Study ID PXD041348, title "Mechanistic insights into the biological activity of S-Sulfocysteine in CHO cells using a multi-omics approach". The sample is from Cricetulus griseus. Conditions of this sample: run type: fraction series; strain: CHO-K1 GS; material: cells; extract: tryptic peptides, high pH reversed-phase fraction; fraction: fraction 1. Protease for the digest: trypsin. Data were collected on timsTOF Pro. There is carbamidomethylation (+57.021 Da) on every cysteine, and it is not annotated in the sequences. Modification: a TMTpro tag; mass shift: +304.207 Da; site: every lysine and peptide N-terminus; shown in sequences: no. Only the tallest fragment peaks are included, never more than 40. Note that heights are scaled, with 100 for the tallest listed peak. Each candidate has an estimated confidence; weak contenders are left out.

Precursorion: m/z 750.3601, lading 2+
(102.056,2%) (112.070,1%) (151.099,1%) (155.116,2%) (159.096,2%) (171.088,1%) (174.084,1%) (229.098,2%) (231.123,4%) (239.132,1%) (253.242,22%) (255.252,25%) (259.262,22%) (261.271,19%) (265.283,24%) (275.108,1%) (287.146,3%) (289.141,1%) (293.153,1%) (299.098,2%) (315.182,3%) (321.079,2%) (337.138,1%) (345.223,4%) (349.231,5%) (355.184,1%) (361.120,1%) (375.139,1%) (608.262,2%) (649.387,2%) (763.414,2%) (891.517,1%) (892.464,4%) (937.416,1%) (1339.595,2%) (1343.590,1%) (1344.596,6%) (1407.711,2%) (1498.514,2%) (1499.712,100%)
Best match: EESLECLCR
ID confidence: tentative, 50%
Precursor neutral mass: 1498.706 Da
Interpreted peaks: 102.06 (E immonium) | 608.26 (y4) | 763.41 (b4) | 892.46 (b5) | 937.42 (y7) | 1499.71 (precursor)